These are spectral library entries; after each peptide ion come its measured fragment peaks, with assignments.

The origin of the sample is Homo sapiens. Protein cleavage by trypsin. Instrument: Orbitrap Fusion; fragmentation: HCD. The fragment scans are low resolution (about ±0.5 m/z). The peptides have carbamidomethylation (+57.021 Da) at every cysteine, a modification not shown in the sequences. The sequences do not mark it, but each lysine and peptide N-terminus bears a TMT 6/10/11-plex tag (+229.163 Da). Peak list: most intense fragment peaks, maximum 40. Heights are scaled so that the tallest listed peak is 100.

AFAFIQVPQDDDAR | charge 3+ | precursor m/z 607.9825
• 175.19;13 (y1)
• 226.20;9
• 230.22;20
• 246.21;43 (y2)
• 247.17;10
• 287.24;14
• 301.32;10 (b1)
• 361.22;12 (y3)
• 376.42;32
• 377.40;9
• 408.89;16 (y7++)
• 447.39;12
• 448.38;13 (b2)
• 473.42;9
• 476.33;15 (y4)
• 489.53;12
• 491.46;9 (a3)
• 505.41;10
• 519.41;50 (b3)
• 520.42;19 (b3 isotope)
• 562.47;9
• 586.58;11
• 590.44;10
• 591.42;19 (y5)
• 592.49;13
• 594.42;9
• 619.51;9
• 638.53;15
• 666.46;100 (b4)
• 667.47;40 (b4 isotope)
• 668.45;9
• 719.40;16 (y6)
• 779.61;36 (b5)
• 780.57;18 (b5 isotope)
• 816.50;85 (y7)
• 817.45;40 (y7 isotope)
• 818.48;9
• 907.68;34 (b6)
• 908.71;20 (b6 isotope)
• 915.60;11 (y8)
Probability: 99%

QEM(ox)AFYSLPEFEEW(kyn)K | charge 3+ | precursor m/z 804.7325
• 199.12;30
• 227.16;34
• 230.26;63
• 277.12;17
• 285.75;25
• 317.60;16
• 374.15;20
• 376.25;95 (y1)
• 377.42;18 (y1 isotope)
• 487.35;16 (b2)
• 489.49;17
• 566.45;31 (y2)
• 567.31;21
• 570.48;17
• 632.26;18
• 634.58;36
• 641.53;22
• 658.67;16
• 685.40;20
• 695.53;38 (y3)
• 696.39;34
• 697.75;26
• 705.38;79 (b4)
• 706.41;29 (b4 isotope)
• 751.55;24
• 788.49;23
• 821.53;17
• 822.50;20
• 824.54;58 (y4)
• 825.60;20 (y4 isotope)
• 852.48;46 (b5)
• 853.54;40
• 971.63;38 (y5)
• 1020.59;32
• 1038.65;24
• 1084.60;17 (b7-H2O)
• 1102.64;36 (b7)
• 1103.58;17 (b7 isotope)
• 1197.76;100 (y7)
• 1198.82;57 (y7 isotope)
Probability: 90%

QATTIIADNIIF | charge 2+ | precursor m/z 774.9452
• 159.06;7
• 185.20;9
• 227.16;6
• 230.20;19
• 279.23;7 (y2)
• 298.21;8
• 300.24;11
• 301.19;14
• 343.33;6
• 358.26;9 (b1)
• 363.86;14
• 372.75;18
• 376.35;10
• 388.35;5
• 414.26;5
• 425.07;6
• 429.31;18 (b2)
• 464.59;7
• 530.41;10 (b3)
• 595.39;6
• 612.50;5
• 613.57;15 (b4-H2O)
• 614.54;5
• 631.49;38 (b4)
• 636.10;8
• 716.44;6 (a5)
• 726.55;9 (b5-H2O)
• 733.50;6
• 743.50;6
• 744.54;100 (b5)
• 745.54;9 (b5 isotope)
• 761.58;5
• 788.72;6
• 857.65;45 (b6)
• 928.70;11 (b7)
• 1043.75;28 (b8)
• 1044.73;5 (b8 isotope)
• 1129.83;5 (a9)
• 1157.81;34 (b9)
• 1159.14;5
Probability: 99%